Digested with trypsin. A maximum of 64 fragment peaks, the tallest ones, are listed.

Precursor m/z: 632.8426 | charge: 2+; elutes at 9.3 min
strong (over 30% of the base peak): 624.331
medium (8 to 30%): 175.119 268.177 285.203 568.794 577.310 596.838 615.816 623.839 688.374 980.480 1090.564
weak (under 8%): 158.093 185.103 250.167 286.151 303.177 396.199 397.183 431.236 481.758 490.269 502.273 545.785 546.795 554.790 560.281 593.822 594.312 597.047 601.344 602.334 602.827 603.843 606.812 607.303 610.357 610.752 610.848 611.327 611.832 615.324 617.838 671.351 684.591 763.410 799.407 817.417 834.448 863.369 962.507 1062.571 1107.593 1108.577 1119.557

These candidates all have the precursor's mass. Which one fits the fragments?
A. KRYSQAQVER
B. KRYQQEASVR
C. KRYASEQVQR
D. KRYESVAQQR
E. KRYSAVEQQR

It's D: KRYESVAQQR. Totals of matched b and y ions: 8 for A, 7 for B, 10 for C, 17 for D and 13 for E.

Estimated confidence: confident
Annotation: y1-NH3+ = 158.093; y1+ = 175.119; b2-NH3+ = 268.177; b2+ = 285.203; y2-NH3+ = 286.151; y2+ = 303.177; y3+ = 431.236; b8++ = 481.758; y4+ = 502.273; b9++ = 545.785; b4-NH3+ = 560.281; y9++ = 568.794; b4+ = 577.310; y5+ = 601.344; p-H2O++ = 623.839; p-NH3++ = 624.331; y6-NH3+ = 671.351; y6+ = 688.374; b6+ = 763.410; y7-H2O+ = 799.407; y7+ = 817.417; b7+ = 834.448; b8+ = 962.507; y8+ = 980.480; a9+ = 1062.571; b9+ = 1090.564; y9-NH3+ = 1119.557